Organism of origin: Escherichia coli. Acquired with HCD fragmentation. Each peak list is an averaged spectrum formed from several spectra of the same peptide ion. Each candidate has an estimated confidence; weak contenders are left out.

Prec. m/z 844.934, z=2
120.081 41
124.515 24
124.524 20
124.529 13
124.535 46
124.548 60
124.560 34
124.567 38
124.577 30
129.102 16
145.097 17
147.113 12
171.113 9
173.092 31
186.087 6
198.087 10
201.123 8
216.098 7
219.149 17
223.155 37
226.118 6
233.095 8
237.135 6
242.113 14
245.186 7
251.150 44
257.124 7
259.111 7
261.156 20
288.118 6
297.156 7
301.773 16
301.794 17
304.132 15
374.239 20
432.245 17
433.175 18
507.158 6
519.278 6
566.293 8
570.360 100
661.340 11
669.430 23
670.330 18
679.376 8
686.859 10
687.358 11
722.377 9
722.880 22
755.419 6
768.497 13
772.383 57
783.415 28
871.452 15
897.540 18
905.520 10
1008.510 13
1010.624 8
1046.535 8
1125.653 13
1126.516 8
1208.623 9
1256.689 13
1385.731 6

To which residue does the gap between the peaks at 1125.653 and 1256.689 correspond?
Peak-to-peak difference 131.036; matches methionine (M), residue mass 131.040.

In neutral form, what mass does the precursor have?
1687.853 Da, found by subtracting 1.00728 from the m/z and multiplying the difference by 2.

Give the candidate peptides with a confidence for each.
TAMEMDLEVVPVLNK (confidence 99%)

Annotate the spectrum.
{"147.113": "y_1+ +K", "261.156": "y_2+ +N", "374.239": "y_3+ +L", "570.360": "y_5+ +PV", "669.430": "y_6+ +V", "768.497": "y_7+ +V", "897.540": "y_8+ +E", "1010.624": "y_9+ +L", "1125.653": "y_10+ +D", "1256.689": "y_11+ +M", "1385.731": "y_12+ +E", "173.092": "b_2+ +TA", "304.132": "b_3+ +M", "433.175": "b_4+ +E", "129.102": "y_1-H2O+", "145.097": "a_2+", "507.158": "internal MEMD"}